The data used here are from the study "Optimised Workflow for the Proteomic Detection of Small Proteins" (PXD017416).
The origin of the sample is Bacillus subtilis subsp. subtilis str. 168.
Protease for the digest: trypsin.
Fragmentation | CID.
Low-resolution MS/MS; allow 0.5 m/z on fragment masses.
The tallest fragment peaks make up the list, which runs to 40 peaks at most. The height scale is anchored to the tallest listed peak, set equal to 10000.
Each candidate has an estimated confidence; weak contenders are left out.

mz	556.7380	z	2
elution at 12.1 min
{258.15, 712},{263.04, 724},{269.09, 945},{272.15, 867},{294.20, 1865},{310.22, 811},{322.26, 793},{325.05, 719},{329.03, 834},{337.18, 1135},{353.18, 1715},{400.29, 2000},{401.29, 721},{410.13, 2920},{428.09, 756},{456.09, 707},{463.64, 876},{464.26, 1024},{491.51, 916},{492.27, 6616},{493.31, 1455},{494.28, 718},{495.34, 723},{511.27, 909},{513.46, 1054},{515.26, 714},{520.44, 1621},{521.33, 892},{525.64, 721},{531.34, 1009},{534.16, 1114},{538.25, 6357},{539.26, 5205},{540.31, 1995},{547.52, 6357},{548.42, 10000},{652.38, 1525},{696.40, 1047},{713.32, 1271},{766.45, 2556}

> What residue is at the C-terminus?
Arginine, R.

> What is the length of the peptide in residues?
Residue count: 8.

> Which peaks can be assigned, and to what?
- y2+, 272.15
- y3+, 400.29
- y4+, 515.26
- y4++, 258.15
- y5+, 652.38
- y6+, 766.45
- b5+, 713.32
- b2-H2O+, 329.03
- precursor-H2O++, 547.52
- y3+ isotope, 401.29

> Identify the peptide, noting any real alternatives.
WC[Carbamidomethyl]NHDQPR, 0.99

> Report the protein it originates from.
Trehalose-6-phosphate hydrolase (treA, P39795), residues 325 to 332 (not unique: other genes encoding it, 1).

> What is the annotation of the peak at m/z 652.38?
m/z 652.38: y5+, the last 5 residues (HDQPR), charge 1+.

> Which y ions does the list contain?
y2, y3, y4, y5 and y6.

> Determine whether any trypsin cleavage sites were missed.
None present.